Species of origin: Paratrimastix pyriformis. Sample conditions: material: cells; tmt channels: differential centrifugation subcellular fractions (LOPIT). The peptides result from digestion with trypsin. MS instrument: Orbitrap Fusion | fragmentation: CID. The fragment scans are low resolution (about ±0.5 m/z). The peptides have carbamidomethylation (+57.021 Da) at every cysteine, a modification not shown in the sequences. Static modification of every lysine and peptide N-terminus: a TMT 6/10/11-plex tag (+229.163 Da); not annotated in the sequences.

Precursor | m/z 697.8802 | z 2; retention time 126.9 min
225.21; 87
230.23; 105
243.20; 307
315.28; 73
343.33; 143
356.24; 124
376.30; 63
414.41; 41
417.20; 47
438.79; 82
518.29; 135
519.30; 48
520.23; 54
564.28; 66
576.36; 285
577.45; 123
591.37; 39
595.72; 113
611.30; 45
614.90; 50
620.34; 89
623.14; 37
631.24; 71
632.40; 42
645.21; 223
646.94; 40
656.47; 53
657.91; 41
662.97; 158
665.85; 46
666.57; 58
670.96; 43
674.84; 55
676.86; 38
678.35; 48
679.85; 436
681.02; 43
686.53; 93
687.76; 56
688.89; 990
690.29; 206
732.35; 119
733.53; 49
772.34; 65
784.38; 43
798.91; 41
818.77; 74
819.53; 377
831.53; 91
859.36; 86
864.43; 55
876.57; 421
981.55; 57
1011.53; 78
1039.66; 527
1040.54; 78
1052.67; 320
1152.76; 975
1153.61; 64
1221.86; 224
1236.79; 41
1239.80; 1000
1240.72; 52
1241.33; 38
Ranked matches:
1) IAYLEGYLSH [almost certain]
Formula: C63[13C]4H100N13[15N]O18 | Theoretical neutral mass: 1393.7445 Da | Mass error: +1.0 ppm | Matched intensity: 65% | Taxon: Paratrimastix pyriformis | Measured neutral mass: 1393.746 Da | Termini: one end was not made by the enzyme
Peak identities: 225.21 (y_2-H2O); 243.20 (y_2); 315.28 (a_1); 343.33 (b_1); 356.24 (y_3); 414.41 (b_2); 519.30 (y_4); 576.36 (y_5); 577.45 (b_3); 688.89 (precursor-H2O^2+); 819.53 (b_5); 876.57 (b_6); 981.55 (y_8); 1039.66 (b_7); 1040.54 (b_7 isotope); 1052.67 (y_9); 1152.76 (b_8); 1153.61 (b_8 isotope); 1221.86 (b_9-H2O); 1239.80 (b_9); 1240.72 (b_9 isotope)